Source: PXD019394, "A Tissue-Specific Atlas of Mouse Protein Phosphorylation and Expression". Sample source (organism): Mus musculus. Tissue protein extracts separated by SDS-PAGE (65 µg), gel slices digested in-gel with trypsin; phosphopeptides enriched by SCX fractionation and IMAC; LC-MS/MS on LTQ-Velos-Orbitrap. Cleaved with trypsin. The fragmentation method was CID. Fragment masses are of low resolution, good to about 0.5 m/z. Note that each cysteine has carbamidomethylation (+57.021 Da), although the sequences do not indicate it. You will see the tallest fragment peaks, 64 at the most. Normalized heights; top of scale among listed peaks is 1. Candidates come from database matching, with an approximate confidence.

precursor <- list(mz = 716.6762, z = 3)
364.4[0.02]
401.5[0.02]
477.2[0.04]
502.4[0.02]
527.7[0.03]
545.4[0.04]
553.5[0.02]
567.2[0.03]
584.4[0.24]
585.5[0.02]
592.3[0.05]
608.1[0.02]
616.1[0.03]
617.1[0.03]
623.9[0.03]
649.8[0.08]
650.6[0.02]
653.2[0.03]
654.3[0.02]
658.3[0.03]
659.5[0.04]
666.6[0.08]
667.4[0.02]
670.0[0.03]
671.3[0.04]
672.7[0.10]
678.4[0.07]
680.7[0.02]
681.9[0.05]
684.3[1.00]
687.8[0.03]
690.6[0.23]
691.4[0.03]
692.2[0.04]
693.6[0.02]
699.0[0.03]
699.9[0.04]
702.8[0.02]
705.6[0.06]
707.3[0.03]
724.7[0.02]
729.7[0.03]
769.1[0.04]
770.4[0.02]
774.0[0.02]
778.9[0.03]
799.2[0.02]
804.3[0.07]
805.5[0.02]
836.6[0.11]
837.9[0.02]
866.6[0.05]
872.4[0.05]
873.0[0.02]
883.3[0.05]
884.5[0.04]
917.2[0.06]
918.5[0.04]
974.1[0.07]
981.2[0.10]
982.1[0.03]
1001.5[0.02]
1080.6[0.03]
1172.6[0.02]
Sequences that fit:
1. SNSQGKS[Phospho]PDLHLLVDVACK, high
Formula: C87H147N26O33PS
Calculated monoisotopic mass: 2147.0082 Da
Mass error: -0.7 ppm
Species: Mus musculus
Neutral mass: 2147.007 Da
Residues whose order the peaks leave open: S1-N2, S3-S7, P8-D9, H11-L12, L13-V14, V16-K19
Peaks accounted for: y4 477.2, y9^2 527.7, b11-H3PO4^2 567.2, y10^2 584.4, y5 592.3, b12-H3PO4^2 623.9, b7-H3PO4 671.3, b12^2 672.7, prec-H3PO4^3 684.3, y12^2 690.6, y13-H3PO4^2 724.7, b7 769.1, b14^2 778.9, y7 804.3, y7 M+1 805.5, b15^2 836.6, b17-H3PO4^2 872.4, b9-H3PO4 883.3, b9-H3PO4 M+1 884.5, y17^2 974.1, b9 981.2